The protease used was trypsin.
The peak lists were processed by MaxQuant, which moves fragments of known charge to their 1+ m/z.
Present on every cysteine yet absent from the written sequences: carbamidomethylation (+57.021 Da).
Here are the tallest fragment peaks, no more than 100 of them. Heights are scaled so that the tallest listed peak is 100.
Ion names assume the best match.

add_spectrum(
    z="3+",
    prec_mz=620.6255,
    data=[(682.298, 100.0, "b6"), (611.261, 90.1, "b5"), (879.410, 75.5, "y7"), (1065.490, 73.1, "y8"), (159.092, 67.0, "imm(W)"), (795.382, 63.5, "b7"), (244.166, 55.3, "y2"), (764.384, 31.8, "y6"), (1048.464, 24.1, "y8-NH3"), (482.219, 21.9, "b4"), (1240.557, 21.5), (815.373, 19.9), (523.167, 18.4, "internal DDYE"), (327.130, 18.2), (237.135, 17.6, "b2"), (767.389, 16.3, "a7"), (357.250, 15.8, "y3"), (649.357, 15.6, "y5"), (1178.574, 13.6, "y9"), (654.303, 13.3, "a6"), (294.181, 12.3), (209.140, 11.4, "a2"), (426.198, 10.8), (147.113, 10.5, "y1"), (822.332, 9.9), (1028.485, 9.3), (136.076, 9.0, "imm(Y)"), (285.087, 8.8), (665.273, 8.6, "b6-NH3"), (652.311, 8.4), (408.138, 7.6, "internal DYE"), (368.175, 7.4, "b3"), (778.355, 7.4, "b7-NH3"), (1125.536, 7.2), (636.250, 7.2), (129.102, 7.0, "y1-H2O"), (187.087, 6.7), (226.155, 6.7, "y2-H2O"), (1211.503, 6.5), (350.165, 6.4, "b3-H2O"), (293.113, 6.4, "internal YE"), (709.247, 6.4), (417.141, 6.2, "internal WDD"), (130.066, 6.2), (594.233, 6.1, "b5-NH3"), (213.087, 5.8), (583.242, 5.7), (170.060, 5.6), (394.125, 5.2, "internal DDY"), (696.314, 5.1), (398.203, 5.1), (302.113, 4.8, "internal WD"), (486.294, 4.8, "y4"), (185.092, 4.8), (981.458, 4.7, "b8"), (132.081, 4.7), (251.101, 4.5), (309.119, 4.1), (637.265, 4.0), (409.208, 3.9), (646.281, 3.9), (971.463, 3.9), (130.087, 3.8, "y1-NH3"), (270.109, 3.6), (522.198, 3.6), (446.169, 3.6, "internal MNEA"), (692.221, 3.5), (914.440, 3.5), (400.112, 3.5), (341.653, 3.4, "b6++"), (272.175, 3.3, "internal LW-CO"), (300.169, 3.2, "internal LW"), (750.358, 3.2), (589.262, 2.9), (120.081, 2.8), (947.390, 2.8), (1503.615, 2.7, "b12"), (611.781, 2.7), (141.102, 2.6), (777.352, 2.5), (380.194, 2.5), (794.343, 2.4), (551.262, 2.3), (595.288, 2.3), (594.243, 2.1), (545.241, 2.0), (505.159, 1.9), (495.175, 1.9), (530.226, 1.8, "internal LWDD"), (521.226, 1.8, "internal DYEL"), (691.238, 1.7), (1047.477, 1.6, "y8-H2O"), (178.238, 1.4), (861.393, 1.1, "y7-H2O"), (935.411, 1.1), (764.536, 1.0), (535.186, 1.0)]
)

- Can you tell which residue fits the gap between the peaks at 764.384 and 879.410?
  Observed difference: 115.026. Matching residue: aspartate (D). Residue mass: 115.027.

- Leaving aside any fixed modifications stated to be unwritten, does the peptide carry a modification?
  None.

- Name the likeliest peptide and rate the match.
  HVMNEALWDDYELPK (0.99)

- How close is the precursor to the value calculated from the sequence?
  Expected m/z 620.6259; deviation -0.7 ppm.

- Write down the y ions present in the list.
  y1, y2, y3, y4, y5, y6, y7, y8 and y9.

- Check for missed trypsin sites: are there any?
  Count: 0.

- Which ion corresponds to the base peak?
  That peak, m/z 682.298, is b6: the first 6 residues (HVMNEA), charge 1+.